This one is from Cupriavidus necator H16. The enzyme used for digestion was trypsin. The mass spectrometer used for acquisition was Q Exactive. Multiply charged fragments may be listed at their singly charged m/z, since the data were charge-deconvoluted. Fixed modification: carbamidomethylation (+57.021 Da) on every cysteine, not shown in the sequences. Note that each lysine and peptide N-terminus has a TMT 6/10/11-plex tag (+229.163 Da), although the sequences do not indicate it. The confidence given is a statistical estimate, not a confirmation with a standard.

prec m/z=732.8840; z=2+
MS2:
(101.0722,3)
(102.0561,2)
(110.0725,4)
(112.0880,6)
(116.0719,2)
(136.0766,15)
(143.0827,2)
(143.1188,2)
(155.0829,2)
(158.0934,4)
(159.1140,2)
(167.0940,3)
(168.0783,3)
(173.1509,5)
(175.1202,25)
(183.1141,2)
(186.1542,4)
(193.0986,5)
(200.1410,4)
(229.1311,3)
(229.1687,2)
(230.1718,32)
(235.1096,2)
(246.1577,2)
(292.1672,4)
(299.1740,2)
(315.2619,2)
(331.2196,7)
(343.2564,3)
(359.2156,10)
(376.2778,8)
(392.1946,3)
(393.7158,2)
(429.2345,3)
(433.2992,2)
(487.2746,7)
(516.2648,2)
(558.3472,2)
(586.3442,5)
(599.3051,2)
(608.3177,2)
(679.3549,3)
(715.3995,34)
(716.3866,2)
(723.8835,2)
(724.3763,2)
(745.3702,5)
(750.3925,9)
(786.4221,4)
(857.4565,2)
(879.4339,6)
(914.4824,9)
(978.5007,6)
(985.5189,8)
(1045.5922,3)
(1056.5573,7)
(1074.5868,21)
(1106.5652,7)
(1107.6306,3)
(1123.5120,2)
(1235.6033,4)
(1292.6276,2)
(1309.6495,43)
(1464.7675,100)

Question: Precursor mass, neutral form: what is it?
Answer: 1463.753 Da, obtained as 2 × (m/z − 1.00728).

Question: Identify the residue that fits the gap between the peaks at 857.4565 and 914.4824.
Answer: The gap is 57.0259, which matches glycine (G), residue mass 57.0215.

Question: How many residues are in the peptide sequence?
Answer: Peptide length = 12 residues.

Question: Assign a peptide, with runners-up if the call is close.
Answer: EQVEAAGAAYAR
Confidence in the match: confident

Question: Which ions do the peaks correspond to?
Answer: 101.0722 is Q immonium, 102.0561 is E immonium, 112.0880 is R-NH3 immonium, 136.0766 is Y immonium, 158.0934 is y1-NH3, 175.1202 is y1, 229.1311 is y2-NH3, 230.1718 is whole tag, 246.1577 is y2, 331.2196 is a1, 359.2156 is b1, 392.1946 is y3-NH3, 487.2746 is b2, 558.3472 is a3, 586.3442 is b3, 608.3177 is y6, 679.3549 is y7, 723.8835 is prec-H2O²⁺, 724.3763 is prec-NH3²⁺, 750.3925 is y8, 786.4221 is b5, 857.4565 is b6, 879.4339 is y9, 914.4824 is b7, 978.5007 is y10, 985.5189 is b8, 1056.5573 is b9, 1106.5652 is y11, 1464.7675 is prec